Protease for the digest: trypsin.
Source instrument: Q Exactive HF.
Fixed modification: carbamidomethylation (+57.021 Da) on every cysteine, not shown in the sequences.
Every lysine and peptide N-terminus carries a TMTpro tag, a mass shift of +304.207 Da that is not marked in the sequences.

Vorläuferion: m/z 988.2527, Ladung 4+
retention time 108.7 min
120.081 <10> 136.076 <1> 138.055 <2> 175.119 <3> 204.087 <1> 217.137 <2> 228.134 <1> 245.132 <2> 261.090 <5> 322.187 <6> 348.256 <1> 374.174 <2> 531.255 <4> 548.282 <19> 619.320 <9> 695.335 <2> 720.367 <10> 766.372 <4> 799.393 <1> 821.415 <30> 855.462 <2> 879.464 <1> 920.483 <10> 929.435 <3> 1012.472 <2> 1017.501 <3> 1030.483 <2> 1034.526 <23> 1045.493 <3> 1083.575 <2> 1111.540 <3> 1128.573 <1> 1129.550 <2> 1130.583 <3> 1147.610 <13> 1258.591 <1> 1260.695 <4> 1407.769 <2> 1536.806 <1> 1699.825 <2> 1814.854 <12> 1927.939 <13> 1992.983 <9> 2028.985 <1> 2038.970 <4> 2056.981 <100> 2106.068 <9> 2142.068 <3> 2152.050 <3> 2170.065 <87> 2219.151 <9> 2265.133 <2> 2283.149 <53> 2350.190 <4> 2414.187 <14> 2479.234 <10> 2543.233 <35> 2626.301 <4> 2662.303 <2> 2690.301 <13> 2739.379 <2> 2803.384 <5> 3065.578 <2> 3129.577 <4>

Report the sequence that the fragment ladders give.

The 4+ precursor at m/z 988.2527 corresponds to a neutral mass of 3948.982 Da.

Take water plus a proton (19.018) as the start and read the y series from the C-terminus:
y1 175.119: +156.101 = R
y2 322.187: +147.068 = F
y4 548.282: +226.095 = possibly E + P
y5 619.320: +71.038 = A
y6 720.367: +101.047 = T
y7 821.415: +101.048 = T
y8 920.483: +99.068 = V
y9 1034.526: +114.043 = N
y10 1147.610: +113.084 = L/I
y11 1260.695: +113.085 = L/I
y12 1407.769: +147.074 = F
y13 1536.806: +129.037 = E
What remains between the final y ion and the whole peptide (MH+)? 2413.18 = residues not identified by this step

b ions read from the N-terminal end; the starting point is a proton (1.007):
b(n) 695.335: +694.328 = residues not identified by this step
b(n) 766.372: +71.037 = A
b(n) 929.435: +163.063 = Y
b(n) 1030.483: +101.048 = T
b(n) 1129.550: +99.067 = V
b(n) 1258.591: +129.041 = E
b(n) 1699.825: +441.234 = residues not identified by this step
b(n) 1814.854: +115.029 = D
b(n) 1927.939: +113.085 = L/I
b(n) 2056.981: +129.042 = E
b(n) 2170.065: +113.084 = L/I
b(n) 2283.149: +113.084 = L/I
b(n) 2414.187: +131.038 = M
b(n) 2543.233: +129.046 = E
b(n) 2690.301: +147.068 = F
b(n) 2803.384: +113.083 = L/I
b(n) 3129.577: +326.193 = residues not identified by this step

Combined: [694.328 Da]AYTVE[441.234 Da]DLELLMEFLLNVTTA[226.095 Da]FR. These steps give only the mass of each gap. Each L may be isoleucine.

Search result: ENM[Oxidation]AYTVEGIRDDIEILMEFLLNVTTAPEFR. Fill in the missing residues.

Gap 694.328 -> [TMTpro]-ENM[Oxidation] (694.328)
Gap 441.234 -> GIRD (441.234)
Gap 226.095 -> PE (226.095)
The whole peptide comes to 3948.981 Da, against 3948.982 measured.

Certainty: very high
What each peak is: y1 +R at 175.12, y2 +F at 322.19, y4 +PE at 548.28, y5 +A at 619.32, y6 +T at 720.37, y7 +T at 821.42, y8 +V at 920.48, y9 +N at 1034.53, y10 +L at 1147.61, y11 +L at 1260.70, y12 +F at 1407.77, y13 +E at 1536.81, b3 +ENM[Oxidation] at 695.34, b4 +A at 766.37, b5 +Y at 929.44, b6 +T at 1030.48, b7 +V at 1129.55, b8 +E at 1258.59, b12 at 1699.83, b13 +D at 1814.85, b14 +I at 1927.94, b15 +E at 2056.98, b16 +I at 2170.07, b17 +L at 2283.15, b18 +M at 2414.19, b19 +E at 2543.23, b20 +F at 2690.30, b21 +L at 2803.38, b24 +LNV at 3129.58, y4-NH3 at 531.26, y9-NH3 at 1017.50, y10-NH3 at 1130.58, b6-H2O at 1012.47, b7-H2O at 1111.54, b15-CH4SO at 1992.98, b15-H2O at 2038.97, b16-CH4SO at 2106.07, b16-H2O at 2152.05, b17-CH4SO at 2219.15, b17-H2O at 2265.13, b18-CH4SO at 2350.19, b19-CH4SO at 2479.23, b20-CH4SO at 2626.30, b21-CH4SO at 2739.38, b24-CH4SO at 3065.58, a15 at 2028.99, a16 at 2142.07, a20 at 2662.30, internal LM-CO at 217.14, internal LN at 228.13, internal LM at 245.13, internal ME at 261.09, internal LME at 374.17, imm F at 120.08, imm Y at 136.08